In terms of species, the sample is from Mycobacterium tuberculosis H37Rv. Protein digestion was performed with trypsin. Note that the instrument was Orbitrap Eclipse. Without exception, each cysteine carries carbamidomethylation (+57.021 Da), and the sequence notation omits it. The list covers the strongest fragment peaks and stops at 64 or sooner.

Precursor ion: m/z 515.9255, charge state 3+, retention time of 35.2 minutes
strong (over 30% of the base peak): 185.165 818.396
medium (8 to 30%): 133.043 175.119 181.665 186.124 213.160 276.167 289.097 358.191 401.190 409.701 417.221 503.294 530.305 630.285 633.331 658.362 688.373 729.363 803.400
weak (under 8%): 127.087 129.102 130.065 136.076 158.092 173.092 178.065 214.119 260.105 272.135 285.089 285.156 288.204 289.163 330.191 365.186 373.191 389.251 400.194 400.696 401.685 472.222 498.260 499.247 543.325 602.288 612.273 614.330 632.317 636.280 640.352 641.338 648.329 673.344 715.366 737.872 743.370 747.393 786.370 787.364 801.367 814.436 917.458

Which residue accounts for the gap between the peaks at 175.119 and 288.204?
The two peaks differ by 113.085; this matches leucine or isoleucine (L/I), residue mass 113.084.

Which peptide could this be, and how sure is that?
* AEGRDTIN(deam)GQNTIR (prob. 99%)

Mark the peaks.
803.400,y7
175.119,y1
186.124,y3-H2O^2+
688.373,y6
630.285,b6
503.294,y4
673.344,y12^2+
173.092,a2
288.204,y2
743.370,b7
389.251,y3
158.092,y1-NH3
612.273,b6-H2O
602.288,a6
737.872,y13^2+
614.330,y5-NH3
786.370,y7-NH3

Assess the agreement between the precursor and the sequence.
theoretical_mz=515.9254; error=+0.2 ppm.

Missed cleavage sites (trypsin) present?
The enzyme failed to cut after R4, giving a count of 1.